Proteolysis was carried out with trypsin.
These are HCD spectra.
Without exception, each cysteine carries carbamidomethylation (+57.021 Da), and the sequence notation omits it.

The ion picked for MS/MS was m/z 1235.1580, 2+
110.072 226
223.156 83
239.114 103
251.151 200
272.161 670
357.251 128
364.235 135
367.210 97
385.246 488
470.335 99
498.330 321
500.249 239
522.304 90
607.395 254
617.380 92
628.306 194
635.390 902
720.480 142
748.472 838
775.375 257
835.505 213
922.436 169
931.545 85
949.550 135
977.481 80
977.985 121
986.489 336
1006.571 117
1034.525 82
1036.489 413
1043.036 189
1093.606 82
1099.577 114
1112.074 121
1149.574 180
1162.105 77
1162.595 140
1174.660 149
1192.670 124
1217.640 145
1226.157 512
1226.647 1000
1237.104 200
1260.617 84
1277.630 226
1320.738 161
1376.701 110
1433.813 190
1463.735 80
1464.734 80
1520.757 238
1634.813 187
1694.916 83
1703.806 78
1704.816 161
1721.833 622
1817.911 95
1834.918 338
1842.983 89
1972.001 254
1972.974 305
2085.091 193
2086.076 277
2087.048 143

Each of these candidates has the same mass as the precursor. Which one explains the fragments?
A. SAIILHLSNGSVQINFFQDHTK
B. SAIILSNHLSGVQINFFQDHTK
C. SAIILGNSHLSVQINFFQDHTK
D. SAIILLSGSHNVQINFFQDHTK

A

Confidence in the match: 99%
Fragment ions:
* 110.072 = H immonium
* 223.156 = int. LH-CO
* 239.114 = int. HT
* 251.151 = int. LH
* 272.161 = b3+
* 357.251 = a4+
* 364.235 = int. ILH
* 367.210 = y3-H2O+
* 385.246 = b4+
* 470.335 = a5+
* 498.330 = b5+
* 500.249 = y4+
* 607.395 = a6+
* 617.380 = b6-H2O+
* 628.306 = y5+
* 635.390 = b6+
* 720.480 = a7+
* 748.472 = b7+
* 775.375 = y6+
* 835.505 = b8+
* 922.436 = y7+
* 931.545 = b9-H2O+
* 949.550 = b9+
* 977.481 = y17-H2O++
* 977.985 = y17-NH3++
* 986.489 = y17++
* 1006.571 = b10+
* 1034.525 = b19-NH3++
* 1036.489 = y8+
* 1043.036 = b19++
* 1093.606 = b11+
* 1099.577 = y19++
* 1149.574 = y9+
* 1162.105 = b21++
* 1174.660 = b12-H2O+
* 1192.670 = b12+
* 1226.157 = parent-H2O++
* 1226.647 = parent-NH3++
* 1260.617 = y10-NH3+
* 1277.630 = y10+
* 1320.738 = b13+
* 1376.701 = y11+
* 1433.813 = b14+
* 1463.735 = y12+
* 1464.734 = y12+ M+1
* 1520.757 = y13+
* 1634.813 = y14+
* 1694.916 = b16+
* 1703.806 = y15-H2O+
* 1704.816 = y15-NH3+
* 1721.833 = y15+
* 1834.918 = y16+
* 2085.091 = b19+